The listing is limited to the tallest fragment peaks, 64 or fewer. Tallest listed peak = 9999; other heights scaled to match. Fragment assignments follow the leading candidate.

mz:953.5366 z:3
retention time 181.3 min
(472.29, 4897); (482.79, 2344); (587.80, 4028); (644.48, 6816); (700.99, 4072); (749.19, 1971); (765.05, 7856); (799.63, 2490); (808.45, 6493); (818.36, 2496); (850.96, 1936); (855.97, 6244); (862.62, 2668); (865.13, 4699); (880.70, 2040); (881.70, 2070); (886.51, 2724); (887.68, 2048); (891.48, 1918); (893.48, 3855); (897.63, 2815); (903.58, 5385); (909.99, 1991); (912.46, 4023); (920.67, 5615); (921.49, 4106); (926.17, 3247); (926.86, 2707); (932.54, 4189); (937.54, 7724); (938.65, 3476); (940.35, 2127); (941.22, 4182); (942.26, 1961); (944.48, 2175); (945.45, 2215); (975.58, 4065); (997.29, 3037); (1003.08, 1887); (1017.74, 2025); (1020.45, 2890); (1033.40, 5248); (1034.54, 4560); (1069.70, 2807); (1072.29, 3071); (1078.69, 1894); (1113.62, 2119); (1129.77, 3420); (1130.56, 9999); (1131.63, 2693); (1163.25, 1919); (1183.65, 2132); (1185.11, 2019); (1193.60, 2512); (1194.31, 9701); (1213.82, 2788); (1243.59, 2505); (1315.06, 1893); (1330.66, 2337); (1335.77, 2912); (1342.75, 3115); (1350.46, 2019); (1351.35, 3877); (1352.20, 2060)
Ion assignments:
472.29  y4
482.79  b4++
587.80  b6++
644.48  b7++
700.99  b8++
765.05  b9++
799.63  b10-H2O++
808.45  b10++
865.13  b11++
893.48  b12++
945.45  y8
1129.77  b16++
1130.56  y10
1131.63  y10 13C
1194.31  b17++
1243.59  y11
1330.66  y12
1342.75  b20++
ID: [+229.1629]-LTK[+229.1629]YPLLLQSIGQNTEEPAER
Chance of being right: 99%
Formula: C122[13C]8H214N30[15N]2O39 | Precursor error: -2.6 ppm | Matched intensity: 37% | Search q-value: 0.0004 | Stretches of unproven order: L1-Y4, P5-L6, N14-E16, P18-E20

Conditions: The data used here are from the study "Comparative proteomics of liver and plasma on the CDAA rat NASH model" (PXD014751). This sample is of Rattus norvegicus origin. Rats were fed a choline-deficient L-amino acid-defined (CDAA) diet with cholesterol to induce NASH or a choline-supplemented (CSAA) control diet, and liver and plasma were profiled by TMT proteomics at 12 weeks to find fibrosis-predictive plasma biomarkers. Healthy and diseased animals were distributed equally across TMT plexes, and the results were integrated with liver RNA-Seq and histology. Sample details: strain: Han Wistar (RjHan:WI); time: 12 weeks on diet; diet: CDAA and CSAA animals mixed in one TMT plex. The protease here was trypsin. Instrument: Orbitrap Fusion Lumos; fragmentation: CID. Low-resolution MS/MS; allow 0.5 m/z on fragment masses.